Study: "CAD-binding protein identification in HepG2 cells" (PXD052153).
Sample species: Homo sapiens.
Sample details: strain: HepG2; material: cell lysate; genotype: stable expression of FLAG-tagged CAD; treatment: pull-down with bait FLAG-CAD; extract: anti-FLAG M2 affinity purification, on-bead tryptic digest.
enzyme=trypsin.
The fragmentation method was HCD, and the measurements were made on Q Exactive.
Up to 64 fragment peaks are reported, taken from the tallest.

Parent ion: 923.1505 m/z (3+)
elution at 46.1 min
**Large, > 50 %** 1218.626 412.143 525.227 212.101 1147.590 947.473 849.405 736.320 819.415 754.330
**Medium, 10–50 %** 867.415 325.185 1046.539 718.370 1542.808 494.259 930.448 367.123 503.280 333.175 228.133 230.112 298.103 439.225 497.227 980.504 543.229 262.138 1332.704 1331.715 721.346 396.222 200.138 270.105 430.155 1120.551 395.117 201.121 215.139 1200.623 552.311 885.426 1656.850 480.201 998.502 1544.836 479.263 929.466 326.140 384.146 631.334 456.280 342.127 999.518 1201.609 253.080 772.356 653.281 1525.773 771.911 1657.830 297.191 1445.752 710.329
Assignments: 200.14: internal NI-CO, 201.12: internal TV, 212.10: internal NP, 215.14: internal TL, 228.13: internal NI, 230.11: internal QT, 262.14: y2+, 298.10: b2-H2O+, 325.19: internal INP, 333.18: y3+, 396.22: internal PNIA, 412.14: b3-H2O+, 430.16: b3+, 439.23: internal INPN, 456.28: internal IQTL, 503.28: y5+, 525.23: b4-H2O+, 631.33: y6+, 653.28: b5-H2O+, 718.37: y7+, 754.33: b6-H2O+, 771.91: y15++, 819.42: y8+, 867.42: b7-H2O+, 885.43: b7+, 929.47: y9-H2O+, 930.45: y9-NH3+, 947.47: y9+, 980.50: b8-H2O+, 998.50: b8+, 1046.54: y10+, 1147.59: y11+, 1200.62: y12-H2O+, 1201.61: y12-NH3+, 1218.63: y12+, 1331.72: y13+, 1445.75: y14+, 1525.77: y15-NH3+, 1542.81: y15+, 1656.85: y16+
Possible identities: {"EE[+57.0215]NIQTLLINPNIATVQTSQGLADK": 0.35, "E[+57.0215]ENIQTLLINPNIATVQTSQGLADK": 0.35, "[+57.0215]-EENIQTLLINPNIATVQTSQGLADK": 0.05}